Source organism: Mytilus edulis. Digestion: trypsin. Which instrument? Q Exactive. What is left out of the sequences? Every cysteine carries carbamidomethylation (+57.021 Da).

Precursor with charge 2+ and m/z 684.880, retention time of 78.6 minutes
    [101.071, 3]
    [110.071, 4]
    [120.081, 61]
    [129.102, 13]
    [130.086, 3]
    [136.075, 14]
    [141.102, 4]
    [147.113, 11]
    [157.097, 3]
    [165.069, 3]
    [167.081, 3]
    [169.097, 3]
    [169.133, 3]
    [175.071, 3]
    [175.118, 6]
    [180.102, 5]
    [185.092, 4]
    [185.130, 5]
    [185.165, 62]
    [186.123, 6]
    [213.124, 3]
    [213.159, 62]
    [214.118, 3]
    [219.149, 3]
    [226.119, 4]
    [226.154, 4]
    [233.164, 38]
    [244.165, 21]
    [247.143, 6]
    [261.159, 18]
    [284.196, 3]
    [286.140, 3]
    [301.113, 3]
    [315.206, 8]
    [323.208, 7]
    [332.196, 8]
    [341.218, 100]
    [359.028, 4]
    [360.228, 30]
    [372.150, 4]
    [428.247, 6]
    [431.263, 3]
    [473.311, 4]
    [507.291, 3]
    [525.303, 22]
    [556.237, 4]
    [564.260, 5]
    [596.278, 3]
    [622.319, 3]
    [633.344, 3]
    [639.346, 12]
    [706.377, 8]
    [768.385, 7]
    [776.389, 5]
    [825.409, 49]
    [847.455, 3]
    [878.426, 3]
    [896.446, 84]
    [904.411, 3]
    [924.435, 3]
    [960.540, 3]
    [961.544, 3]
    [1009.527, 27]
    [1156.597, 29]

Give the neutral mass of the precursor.
Computed: 1367.745 Da. Method: (m/z − 1.00728) × 2.

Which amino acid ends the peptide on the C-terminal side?
Lysine, i.e. K.

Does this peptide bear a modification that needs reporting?
No modifications to list.

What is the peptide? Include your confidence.
#1 LVFLAGENPSPPK (99%)

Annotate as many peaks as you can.
y(1) at 147.113, y(2) at 244.165, y(3) at 341.218, y(4) at 428.247, y(5) at 525.303, y(6) at 639.346, y(7) at 768.385, y(8) at 825.409, y(9) at 896.446, y(10) at 1009.527, y(11) at 1156.597, b(2) at 213.159, b(3) at 360.228, b(4) at 473.311, y(1)-H2O at 129.102, y(1)-NH3 at 130.086, y(2)-H2O at 226.154, y(3)-H2O at 323.208, y(5)-H2O at 507.291, y(6)-NH3 at 622.319, a(2) at 185.165, int(PS-CO) at 157.097, int(PS-H2O) at 167.081, int(PS) at 185.092, int(LA) at 185.130, int(VF-CO) at 219.149, int(FL-CO) at 233.164, int(VF) at 247.143, int(FL) at 261.159, int(GEN) at 301.113, int(FLA) at 332.196, int(AGEN) at 372.150, int(VFLA) at 431.263, immonium F at 120.081

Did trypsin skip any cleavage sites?
It has none.

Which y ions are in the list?
y1, y2, y3, y4, y5, y6, y7, y8, y9, y10 and y11.

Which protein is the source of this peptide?
protein-glutamine gamma-glutamyltransferase (MEDL_66631, A0A8S3VN96), residues 190 to 202.